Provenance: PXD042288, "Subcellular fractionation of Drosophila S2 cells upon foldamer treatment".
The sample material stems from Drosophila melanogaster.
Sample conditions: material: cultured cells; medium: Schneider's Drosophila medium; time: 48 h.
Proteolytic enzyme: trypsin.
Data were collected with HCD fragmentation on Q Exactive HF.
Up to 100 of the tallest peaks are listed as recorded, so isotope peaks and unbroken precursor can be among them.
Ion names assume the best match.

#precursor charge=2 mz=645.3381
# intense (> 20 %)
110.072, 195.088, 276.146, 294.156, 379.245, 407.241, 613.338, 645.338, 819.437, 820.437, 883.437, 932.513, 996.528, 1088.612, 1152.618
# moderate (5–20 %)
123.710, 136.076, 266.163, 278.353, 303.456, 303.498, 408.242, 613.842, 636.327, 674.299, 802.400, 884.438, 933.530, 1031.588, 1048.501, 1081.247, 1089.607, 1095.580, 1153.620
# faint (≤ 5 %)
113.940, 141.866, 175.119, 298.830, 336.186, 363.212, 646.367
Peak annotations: 175.12 y1 +R, 883.44 y7, 996.53 y8 +I, 1095.58 y9 +V, 1152.62 y10 +G, 195.09 b2 +HG, 294.16 b3 +V, 407.24 b4 +I, 819.44 y7-CH4SO, 1031.59 y9-CH4SO, 1088.61 y10-CH4SO, 276.15 b3-H2O, 266.16 a3, 379.25 a4, 613.34 prec-CH4SO 2+, 636.33 prec-H2O 2+, 645.34 prec 2+, 110.07 immonium H, 136.08 immonium Y, 408.24 b4 isotope, 613.84 prec-CH4SO 2+ isotope, 820.44 y7-CH4SO isotope, 884.44 y7 isotope, 1089.61 y10-CH4SO isotope, 1153.62 y10 isotope
Interpretation: HGVIPLSTYM[+15.9949]R
Certainty: confident
Modifications: oxidation on M10; Theoretical neutral mass: 1288.6598 Da; Explained intensity: 85%; Backbone bonds with an ion: 5 of 10; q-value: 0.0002; Protein match: Large ribosomal subunit protein eL21 (RpL21, Q9V9M7); Position in protein: 22-32; Organism: Drosophila melanogaster; Precursor neutral mass: 1288.662 Da